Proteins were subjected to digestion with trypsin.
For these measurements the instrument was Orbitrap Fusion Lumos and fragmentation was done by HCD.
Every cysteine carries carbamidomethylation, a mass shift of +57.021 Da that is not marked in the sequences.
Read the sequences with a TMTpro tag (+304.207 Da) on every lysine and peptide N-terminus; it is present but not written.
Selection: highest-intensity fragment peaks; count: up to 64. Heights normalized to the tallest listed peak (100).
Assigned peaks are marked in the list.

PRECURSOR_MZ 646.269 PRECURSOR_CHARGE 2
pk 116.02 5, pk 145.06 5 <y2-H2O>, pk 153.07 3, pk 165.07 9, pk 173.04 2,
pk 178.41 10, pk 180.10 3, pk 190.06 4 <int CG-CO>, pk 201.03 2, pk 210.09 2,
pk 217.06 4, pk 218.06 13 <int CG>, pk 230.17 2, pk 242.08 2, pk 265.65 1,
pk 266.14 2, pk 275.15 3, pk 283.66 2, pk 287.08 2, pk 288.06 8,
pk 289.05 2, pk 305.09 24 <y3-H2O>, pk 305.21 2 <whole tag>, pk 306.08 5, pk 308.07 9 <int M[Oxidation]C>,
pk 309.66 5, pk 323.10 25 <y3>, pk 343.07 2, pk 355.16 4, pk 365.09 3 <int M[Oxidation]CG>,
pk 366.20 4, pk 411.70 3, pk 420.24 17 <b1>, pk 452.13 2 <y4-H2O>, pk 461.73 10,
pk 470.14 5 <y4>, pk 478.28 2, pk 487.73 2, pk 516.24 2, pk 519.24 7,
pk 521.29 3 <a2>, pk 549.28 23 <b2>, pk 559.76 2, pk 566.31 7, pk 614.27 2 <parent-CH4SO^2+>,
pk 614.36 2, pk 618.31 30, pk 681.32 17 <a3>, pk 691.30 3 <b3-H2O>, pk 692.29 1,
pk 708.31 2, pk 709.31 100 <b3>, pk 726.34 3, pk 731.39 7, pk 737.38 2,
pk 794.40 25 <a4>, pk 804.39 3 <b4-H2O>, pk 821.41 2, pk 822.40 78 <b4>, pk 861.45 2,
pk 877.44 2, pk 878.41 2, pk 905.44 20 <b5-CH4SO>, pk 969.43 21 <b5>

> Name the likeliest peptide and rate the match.
DECLM[Oxidation]CGS - 99%

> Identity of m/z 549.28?
The ion b2 accounts for m/z 549.28: the first 2 residues (DE), charge 1+.